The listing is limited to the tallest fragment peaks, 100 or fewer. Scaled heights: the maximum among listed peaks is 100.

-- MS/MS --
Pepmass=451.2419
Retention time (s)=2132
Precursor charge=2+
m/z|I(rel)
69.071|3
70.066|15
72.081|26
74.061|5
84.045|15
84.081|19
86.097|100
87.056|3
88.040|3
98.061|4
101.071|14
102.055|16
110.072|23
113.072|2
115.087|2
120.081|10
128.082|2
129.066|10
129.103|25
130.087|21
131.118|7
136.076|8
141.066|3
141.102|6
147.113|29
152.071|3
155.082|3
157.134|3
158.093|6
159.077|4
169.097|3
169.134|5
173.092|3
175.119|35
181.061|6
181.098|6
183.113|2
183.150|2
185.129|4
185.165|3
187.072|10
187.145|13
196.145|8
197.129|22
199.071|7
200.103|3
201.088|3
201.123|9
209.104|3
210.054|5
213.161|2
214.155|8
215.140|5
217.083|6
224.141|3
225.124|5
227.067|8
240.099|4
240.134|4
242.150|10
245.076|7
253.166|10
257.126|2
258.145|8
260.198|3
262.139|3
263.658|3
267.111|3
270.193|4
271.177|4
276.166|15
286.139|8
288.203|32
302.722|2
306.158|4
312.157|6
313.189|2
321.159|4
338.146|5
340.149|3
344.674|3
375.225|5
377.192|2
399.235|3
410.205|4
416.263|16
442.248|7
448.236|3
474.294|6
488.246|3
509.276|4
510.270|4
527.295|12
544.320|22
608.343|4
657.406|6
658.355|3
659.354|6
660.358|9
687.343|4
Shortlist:
* EDIQQIR [98%]
Mods: none; Elemental formula: C37H64N12O14; Calculated mass: 900.4665 Da; Precursor error: +3.0 ppm; Bond coverage: 5 of 6; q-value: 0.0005; Neutral mass: 900.469 Da; Order taken from the database: E1-D2
Ion assignments:
imm L/I 86.097
y1 175.119
y2 288.203
y4 544.320
y3 416.263
a1 102.055
imm E-H2O 84.045
imm Q 101.071
y4-NH3 527.295
b2-H2O 227.067
b2 245.076
y1-NH3 158.093
a2 217.083
y5 657.406
y2-NH3 271.177
y2-H2O 270.193
y3-NH3 399.235
imm D 88.040
b3-H2O 340.149

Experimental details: Species in the dataset: Caenorhabditis elegans and Homo sapiens. Proteolysis: trypsin. Peptides were fragmented with HCD and the spectra were recorded on Q Exactive HF.